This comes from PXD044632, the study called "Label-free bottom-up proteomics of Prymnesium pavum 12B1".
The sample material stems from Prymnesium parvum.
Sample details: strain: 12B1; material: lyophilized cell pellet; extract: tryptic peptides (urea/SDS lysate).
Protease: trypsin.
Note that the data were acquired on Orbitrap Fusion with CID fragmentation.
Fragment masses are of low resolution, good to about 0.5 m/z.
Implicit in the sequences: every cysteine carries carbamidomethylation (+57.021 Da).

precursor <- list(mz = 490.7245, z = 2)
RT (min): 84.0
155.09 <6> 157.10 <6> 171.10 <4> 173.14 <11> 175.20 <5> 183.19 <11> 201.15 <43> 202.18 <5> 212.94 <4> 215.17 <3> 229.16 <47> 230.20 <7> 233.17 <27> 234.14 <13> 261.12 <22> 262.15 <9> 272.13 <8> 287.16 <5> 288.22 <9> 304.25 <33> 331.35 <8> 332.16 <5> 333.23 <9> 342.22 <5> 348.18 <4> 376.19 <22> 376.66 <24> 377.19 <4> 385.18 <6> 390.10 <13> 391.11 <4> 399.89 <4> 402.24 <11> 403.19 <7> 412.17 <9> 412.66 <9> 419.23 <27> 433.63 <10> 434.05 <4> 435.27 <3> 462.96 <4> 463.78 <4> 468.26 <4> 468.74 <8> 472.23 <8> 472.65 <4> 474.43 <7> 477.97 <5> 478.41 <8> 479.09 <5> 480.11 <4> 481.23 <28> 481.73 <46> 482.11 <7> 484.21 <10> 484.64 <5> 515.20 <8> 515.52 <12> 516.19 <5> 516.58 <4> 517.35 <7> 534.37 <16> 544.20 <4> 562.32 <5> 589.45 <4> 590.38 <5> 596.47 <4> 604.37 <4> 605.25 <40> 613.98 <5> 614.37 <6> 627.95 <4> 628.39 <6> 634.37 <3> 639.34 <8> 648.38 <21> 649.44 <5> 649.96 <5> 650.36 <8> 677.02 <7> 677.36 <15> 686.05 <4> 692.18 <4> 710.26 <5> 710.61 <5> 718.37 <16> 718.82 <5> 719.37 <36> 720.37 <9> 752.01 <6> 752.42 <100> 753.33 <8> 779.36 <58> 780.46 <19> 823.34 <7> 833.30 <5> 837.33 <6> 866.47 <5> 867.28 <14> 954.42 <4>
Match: LDFWDER (confident)
PTMs: none
Chemical formula: C45H61N11O14
Theoretical neutral mass: 979.4399 Da
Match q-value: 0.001
Protein: STAS domain-containing protein (AB1Y20_006536, A0AB34IYD1)
Protein's organism: Prymnesium parvum
Measured neutral mass: 979.434 Da
Residues whose order the peaks leave open: none
Annotated peaks: y1-H2O at 157.10; y1 at 175.20; a2 at 201.15; b2 at 229.16; y2-NH3 at 287.16; y2 at 304.25; a3 at 348.18; b3 at 376.19; y5++ at 376.66; y3-NH3 at 402.24; y3 at 419.23; parent-H2O++ at 481.73; b4-H2O at 544.20; b4 at 562.32; y4 at 605.25; b5 at 677.36; y5 at 752.42; y5 isotope at 753.33; y6 at 867.28